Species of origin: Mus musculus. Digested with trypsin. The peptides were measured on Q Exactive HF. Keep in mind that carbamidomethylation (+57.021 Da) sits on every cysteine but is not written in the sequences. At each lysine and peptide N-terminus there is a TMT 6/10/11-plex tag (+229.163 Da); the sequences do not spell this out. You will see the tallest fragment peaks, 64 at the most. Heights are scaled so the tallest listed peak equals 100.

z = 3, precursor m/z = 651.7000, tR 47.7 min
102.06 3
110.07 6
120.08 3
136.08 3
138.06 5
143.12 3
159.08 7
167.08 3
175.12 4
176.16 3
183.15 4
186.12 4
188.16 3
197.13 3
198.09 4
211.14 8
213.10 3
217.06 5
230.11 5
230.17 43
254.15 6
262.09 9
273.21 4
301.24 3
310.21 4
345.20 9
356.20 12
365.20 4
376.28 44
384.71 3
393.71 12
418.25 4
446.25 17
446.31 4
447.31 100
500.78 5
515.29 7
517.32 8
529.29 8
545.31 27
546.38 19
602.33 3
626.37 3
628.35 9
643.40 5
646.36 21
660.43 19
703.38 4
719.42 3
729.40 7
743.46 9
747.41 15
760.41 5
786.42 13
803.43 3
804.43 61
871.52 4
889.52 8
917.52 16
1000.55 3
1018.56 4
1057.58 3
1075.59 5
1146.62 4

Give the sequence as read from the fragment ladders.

Precursor record: m/z 651.7000 | charge 3+ | neutral mass 1952.078 Da.

y series read C-terminus first; origin at water plus a proton (19.018):
y1 376.28: +357.26 = K(+229.16)
y2 447.31: +71.03 = A
y3 546.38: +99.07 = V
y4 660.43: +114.05 = N
From the final y ion to the whole peptide (MH+): 1292.66 = an unresolved gap

The b ions, taken from the N-terminus, build up from a proton (1.007):
b1 345.20: +344.19 = D with the terminal +229.16
b2 446.25: +101.05 = T
b3 545.31: +99.06 = V
b4 646.36: +101.05 = T
b5 747.41: +101.05 = T
b6 804.43: +57.02 = G
b7 917.52: +113.09 = L/I
b8 1018.56: +101.04 = T
b9 1075.59: +57.03 = G
b10 1146.62: +71.03 = A

Between the cleavages of b 1146.62 and y 660.43, by the precursor mass: 147.04 = M(+15.99)

The spectrum matches DTVTTGLTGAM[Oxidation]NVAK, whose calculated mass is 1952.065 Da. Caveat: nothing in these steps tells L from I.

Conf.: secure
Peaks accounted for:
447.31,y2
804.43,b6
376.28,y1
230.17,tag ion
545.31,b3
646.36,b4
546.38,y3
660.43,y4
446.25,b2
917.52,b7
747.41,b5
786.42,b6-18
262.09,internal-M[Oxidation]N
743.46,y5-64
345.20,b1
628.35,b4-18
889.52,a7
517.32,a3
729.40,b5-18
159.08,internal-TG
1075.59,b9
230.11,internal-TGA
643.40,y4-17
871.52,y7-64
1018.56,b8
1146.62,b10
418.25,a2
1000.55,b8-18
1057.58,b9-18
719.42,a5